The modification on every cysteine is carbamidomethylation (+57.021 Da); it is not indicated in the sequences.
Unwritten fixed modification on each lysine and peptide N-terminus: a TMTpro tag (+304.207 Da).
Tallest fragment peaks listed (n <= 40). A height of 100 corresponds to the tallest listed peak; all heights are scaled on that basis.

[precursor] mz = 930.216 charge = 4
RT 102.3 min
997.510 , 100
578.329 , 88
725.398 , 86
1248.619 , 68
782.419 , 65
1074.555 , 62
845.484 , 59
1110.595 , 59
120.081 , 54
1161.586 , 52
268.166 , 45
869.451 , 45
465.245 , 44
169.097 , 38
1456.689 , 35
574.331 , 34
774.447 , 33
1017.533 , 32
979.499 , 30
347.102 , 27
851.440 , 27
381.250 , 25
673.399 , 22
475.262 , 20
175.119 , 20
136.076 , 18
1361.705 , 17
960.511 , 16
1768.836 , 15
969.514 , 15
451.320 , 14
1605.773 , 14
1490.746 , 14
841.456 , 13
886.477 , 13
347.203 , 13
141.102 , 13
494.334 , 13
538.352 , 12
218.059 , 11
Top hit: CLFGSQICGEPAVLLYDELSSGGDATVVQTAR - 99%
PTMs: only the fixed ones
Chemical formula: C154[13C]7H258N40[15N]2O54S2
Theoretical neutral mass: 3716.8351 Da
Share of listed intensity explained: 97%
Bonds covered: 24 of 31
Source protein: Sortilin-related receptor (Sorl1, P0DSP1)
Residues: 2102-2133
Species: Rattus norvegicus
Neutral mass: 3716.835 Da
Marked peaks:
997.510 , 100 b6
578.329 , 88 b2
725.398 , 86 b3
1248.619 , 68 y13
782.419 , 65 b4
1074.555 , 62 y11
845.484 , 59 y8
1110.595 , 59 b7
120.081 , 54 F immonium
1161.586 , 52 y12
268.166 , 45 int. PAV
869.451 , 45 b5
465.245 , 44 b1
169.097 , 38 int. PA
1456.689 , 35 b10
574.331 , 34 y5
774.447 , 33 y7
1017.533 , 32 y10
979.499 , 30 b6-18
347.102 , 27 int. CGE
851.440 , 27 b5-18
381.250 , 25 int. PAVL
673.399 , 22 y6
475.262 , 20 y4
175.119 , 20 y1
136.076 , 18 Y immonium
1361.705 , 17 y14
960.511 , 16 y9
1768.836 , 15 y17
969.514 , 15 a6
451.320 , 14 ?
1605.773 , 14 y16
1490.746 , 14 y15
841.456 , 13 a5
886.477 , 13 ?
347.203 , 13 y3
141.102 , 13 int. PA-28
494.334 , 13 int. PAVLL
538.352 , 12 ?
218.059 , 11 int. CG

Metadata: The biological source of the sample is Rattus norvegicus. The sample: material: hippocampus; time: aged (70 weeks old at start); tmt mix: ethanol gavage and water gavage rats; fraction: 1. Protease used: trypsin. The spectra were recorded on Q Exactive HF.